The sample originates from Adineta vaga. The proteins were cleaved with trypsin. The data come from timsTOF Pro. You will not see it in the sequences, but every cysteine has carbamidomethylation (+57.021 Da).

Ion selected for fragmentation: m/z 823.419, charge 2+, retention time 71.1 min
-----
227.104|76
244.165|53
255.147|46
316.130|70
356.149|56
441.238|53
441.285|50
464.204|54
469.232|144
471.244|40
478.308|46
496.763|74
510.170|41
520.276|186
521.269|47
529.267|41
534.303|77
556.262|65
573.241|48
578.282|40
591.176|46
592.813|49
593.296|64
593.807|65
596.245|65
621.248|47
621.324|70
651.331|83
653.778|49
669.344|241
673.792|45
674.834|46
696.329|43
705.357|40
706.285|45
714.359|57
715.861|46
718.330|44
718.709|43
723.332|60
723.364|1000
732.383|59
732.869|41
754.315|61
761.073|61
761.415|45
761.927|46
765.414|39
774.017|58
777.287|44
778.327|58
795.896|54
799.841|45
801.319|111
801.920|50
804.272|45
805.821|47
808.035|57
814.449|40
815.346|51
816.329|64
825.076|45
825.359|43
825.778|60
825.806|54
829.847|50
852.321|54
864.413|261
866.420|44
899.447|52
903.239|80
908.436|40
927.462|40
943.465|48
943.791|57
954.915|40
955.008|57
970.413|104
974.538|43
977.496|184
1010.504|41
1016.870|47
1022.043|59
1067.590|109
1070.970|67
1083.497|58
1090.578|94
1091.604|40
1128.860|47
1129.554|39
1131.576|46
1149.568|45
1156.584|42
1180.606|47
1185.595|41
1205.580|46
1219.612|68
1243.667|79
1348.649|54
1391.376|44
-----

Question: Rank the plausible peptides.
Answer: SLPEELINETPEFK
Certainty: 0.99
Alternative assignments: none in contention

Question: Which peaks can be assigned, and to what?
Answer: 723.364 (y12++), 864.413 (y7), 669.344 (b6), 520.276 (y4), 977.496 (y8), 469.232 (int LPEE), 1090.578 (y9), 651.331 (b6-H2O), 621.324 (y5), 1219.612 (y10), 556.262 (b5), 714.359 (y12-H2O++), 1348.649 (y11), 674.834 (y11++)

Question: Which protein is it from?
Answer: E3 ubiquitin protein ligase (JYZ213_LOCUS17042, A0A814I796, Adineta steineri), residues 771 to 784; number of other genes with the same peptide: 7.

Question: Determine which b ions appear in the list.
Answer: b5 and b6.

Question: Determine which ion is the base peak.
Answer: The peak at m/z 723.364 belongs to y12++, i.e. the last 12 residues (PEELINETPEFK), charge 2+.

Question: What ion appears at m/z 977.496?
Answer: m/z 977.496: y8, the last 8 residues (INETPEFK), charge 1+.